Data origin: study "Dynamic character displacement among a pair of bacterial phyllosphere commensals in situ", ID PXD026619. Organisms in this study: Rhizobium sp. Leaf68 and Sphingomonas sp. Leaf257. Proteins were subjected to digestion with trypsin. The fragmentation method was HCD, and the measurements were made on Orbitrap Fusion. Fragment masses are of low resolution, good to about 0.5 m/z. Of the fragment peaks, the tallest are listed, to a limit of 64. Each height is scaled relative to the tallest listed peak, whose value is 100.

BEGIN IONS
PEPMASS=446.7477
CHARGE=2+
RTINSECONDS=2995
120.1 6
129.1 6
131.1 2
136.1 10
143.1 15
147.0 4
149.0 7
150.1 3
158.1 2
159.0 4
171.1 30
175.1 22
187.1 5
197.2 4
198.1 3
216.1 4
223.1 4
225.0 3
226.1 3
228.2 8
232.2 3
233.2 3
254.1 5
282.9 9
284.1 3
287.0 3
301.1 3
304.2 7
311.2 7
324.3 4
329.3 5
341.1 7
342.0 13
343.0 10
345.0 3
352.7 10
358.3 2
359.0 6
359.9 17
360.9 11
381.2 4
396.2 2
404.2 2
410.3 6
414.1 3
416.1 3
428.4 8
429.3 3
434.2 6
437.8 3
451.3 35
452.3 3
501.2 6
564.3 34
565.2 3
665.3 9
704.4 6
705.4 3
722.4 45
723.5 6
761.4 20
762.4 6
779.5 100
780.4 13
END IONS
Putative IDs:
  LGGTLFER (near certain)
Molecular formula: C40H65N11O12
Calculated monoisotopic mass: 891.4814 Da
Matched intensity: 66%
Cleavages seen: 7 of 7
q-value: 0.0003
From protein: Cell division protein FtsZ (ftsZ, A0A7Y7UPH8)
Residues the ladder does not order: none
Peak assignments:
mz,ion
779.5,y7
722.4,y6
451.3,y3
564.3,y4
171.1,b2
175.1,y1
761.4,y7-H2O
143.1,a2
780.4,y7 13C
352.7,y6-H2O++
665.3,y5
282.9,y4++
228.2,b3
304.2,y2
311.2,b4-H2O
704.4,y6-H2O
434.2,y3-NH3
120.1,imm(F)
723.5,y6 13C
329.3,b4
452.3,y3 13C
565.2,y4 13C
158.1,y1-NH3